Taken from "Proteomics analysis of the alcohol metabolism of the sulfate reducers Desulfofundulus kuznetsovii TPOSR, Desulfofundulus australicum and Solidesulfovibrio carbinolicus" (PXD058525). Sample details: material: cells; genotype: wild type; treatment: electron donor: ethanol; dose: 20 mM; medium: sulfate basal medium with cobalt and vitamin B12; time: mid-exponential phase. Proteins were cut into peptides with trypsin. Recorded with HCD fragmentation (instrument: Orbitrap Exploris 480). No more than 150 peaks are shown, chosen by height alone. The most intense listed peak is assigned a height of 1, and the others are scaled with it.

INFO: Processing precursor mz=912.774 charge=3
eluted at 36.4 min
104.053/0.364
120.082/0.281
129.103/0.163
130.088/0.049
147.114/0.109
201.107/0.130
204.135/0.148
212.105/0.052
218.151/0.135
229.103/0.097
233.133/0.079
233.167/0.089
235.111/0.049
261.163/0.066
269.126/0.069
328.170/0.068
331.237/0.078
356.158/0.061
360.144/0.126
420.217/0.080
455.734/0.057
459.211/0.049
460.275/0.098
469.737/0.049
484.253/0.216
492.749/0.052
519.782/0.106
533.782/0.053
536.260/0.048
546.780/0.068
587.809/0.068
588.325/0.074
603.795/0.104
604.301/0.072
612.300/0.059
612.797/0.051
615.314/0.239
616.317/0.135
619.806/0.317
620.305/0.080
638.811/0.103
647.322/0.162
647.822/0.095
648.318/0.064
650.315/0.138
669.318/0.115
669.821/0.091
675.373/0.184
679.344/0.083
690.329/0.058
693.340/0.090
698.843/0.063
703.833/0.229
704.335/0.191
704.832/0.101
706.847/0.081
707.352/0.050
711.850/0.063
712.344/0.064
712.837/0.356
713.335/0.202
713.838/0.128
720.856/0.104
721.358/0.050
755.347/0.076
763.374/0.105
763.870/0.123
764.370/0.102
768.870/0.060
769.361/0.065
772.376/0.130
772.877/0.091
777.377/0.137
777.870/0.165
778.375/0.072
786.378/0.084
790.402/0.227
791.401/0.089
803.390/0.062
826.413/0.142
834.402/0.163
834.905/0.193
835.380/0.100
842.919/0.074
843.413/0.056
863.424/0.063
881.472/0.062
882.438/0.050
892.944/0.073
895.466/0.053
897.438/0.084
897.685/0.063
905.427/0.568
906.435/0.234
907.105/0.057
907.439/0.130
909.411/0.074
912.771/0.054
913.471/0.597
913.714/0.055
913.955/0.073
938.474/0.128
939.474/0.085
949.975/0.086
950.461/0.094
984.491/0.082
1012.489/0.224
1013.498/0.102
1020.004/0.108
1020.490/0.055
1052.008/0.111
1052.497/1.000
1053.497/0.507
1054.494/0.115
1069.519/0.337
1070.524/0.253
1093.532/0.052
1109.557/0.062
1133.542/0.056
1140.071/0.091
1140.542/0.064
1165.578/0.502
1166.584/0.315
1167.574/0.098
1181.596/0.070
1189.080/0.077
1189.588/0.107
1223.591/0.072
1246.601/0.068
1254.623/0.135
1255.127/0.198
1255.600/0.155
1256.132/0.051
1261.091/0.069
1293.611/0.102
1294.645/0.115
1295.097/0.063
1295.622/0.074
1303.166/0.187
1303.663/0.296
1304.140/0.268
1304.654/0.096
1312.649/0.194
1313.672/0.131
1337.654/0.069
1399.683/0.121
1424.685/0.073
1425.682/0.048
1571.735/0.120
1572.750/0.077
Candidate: MPMVRPNWGPGNSFLFDDSQELAK [99%]
Mods: none
Chemical formula: C122H182N32O36S2
Calculated monoisotopic mass: 2735.2836 Da
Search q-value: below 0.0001
Protein match: Outer membrane homotrimeric porin (C3Y92_13650, A0A4P6I2X6)
Residues: 338-361
Precursor neutral mass: 2735.300 Da
Residues whose order the peaks leave open: M1-P2, P6-N7, P10-G11, S19-Q20
Peak identities:
1052.497: y9
905.427: y8
1053.497: y9 iso1
1165.578: y10
104.053: Imm-M
712.837: b13^2+
1069.519: b9
1166.584: y10 iso1
120.082: Imm-F
1070.524: b9 iso1
615.314: b5
906.435: y8 iso1
703.833: b13-H2O^2+
790.402: y7
1012.489: b8
713.335: b13^2+ iso1
1255.127: y22^2+ iso1
1312.649: y11
834.905: y15^2+ iso1
704.335: b13-H2O^2+ iso1
675.373: y6
129.103: y1-H2O
834.402: y15^2+
826.413: b7
777.377: b14-H2O^2+
1254.623: y22^2+
616.317: int(PGNSFL)
218.151: y2
201.107: a2
907.439: precursor-NH3^3+ iso1
713.838: b13^2+ iso2
360.144: b3
1399.683: y12
1571.735: b14
669.318: b12^2+
1054.494: y9 iso2
1294.645: y11-H2O
147.114: y1
1189.588: y21^2+ iso1
1013.498: b8 iso1
704.832: b13-H2O^2+ iso2
460.275: y4
229.103: b2
669.821: b12^2+ iso1
791.401: y7 iso1
233.167: int(FL-CO)
786.378: b14^2+
984.491: a8
331.237: y3
1189.080: y21^2+
1572.750: b14 iso1
1295.622: b23^2+
842.919: b15^2+
1424.685: b13
1223.591: b11
269.126: int(PGN)
328.170: int(PMV)
261.163: int(FL)
356.158: int(PGNS)
612.300: b11^2+
907.105: precursor-NH3^3+
912.771: precursor^3+
212.105: int(PN)
612.797: b11^2+ iso1
130.088: y1-NH3
459.211: b4
235.111: int(SF)
1425.682: b13 iso1